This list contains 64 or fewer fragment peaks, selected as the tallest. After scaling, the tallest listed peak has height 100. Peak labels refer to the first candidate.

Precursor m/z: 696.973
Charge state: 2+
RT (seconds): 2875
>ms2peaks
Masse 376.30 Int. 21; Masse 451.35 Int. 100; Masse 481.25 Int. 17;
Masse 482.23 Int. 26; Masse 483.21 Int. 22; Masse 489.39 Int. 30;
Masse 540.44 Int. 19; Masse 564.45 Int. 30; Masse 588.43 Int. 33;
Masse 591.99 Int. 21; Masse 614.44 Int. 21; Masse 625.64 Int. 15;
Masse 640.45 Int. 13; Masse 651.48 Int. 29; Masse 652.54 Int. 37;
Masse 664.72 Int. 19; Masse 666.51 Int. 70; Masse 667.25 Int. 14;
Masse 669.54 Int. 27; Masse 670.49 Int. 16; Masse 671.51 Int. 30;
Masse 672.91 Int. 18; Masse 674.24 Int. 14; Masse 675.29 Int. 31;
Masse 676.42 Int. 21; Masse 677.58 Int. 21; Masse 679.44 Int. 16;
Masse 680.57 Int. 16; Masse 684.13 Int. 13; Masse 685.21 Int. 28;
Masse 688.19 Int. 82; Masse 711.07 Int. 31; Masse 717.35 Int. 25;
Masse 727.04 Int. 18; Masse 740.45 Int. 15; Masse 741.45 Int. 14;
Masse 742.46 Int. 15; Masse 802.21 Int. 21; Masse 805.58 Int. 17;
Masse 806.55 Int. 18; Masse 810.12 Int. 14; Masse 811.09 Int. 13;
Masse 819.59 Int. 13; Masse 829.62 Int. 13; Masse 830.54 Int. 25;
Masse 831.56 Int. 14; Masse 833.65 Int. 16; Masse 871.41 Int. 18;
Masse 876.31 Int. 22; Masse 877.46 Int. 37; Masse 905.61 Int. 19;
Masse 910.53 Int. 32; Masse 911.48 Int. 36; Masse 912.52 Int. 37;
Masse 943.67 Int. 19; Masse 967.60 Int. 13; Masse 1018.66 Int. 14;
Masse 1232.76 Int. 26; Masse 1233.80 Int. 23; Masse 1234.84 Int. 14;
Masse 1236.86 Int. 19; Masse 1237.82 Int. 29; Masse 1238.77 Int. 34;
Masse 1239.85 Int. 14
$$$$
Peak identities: 451.35 (y1), 564.45 (y2), 805.58 (y4), 376.30 (b1), 489.39 (b2), 588.43 (b3), 829.62 (b5), 688.19 (prec-18(2+))
Best match: [TMTpro]-ALVLQLK[TMTpro], probability 50%; [TMTpro]-VLAIQLK[TMTpro], probability 40%
More than one peptide fits the precursor and some of the fragments.
Precursor neutral mass: 1391.931 Da

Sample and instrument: The sample was obtained from Homo sapiens. Recorded for this sample: strain: HEK293T; material: cultured cells; extract: AHA-labelled newly synthesized proteins, streptavidin enrichment. Digestion protease: trypsin. Acquisition details: instrument Orbitrap Fusion Lumos, fragmentation CID. Fragment m/z values are accurate only to about 0.5.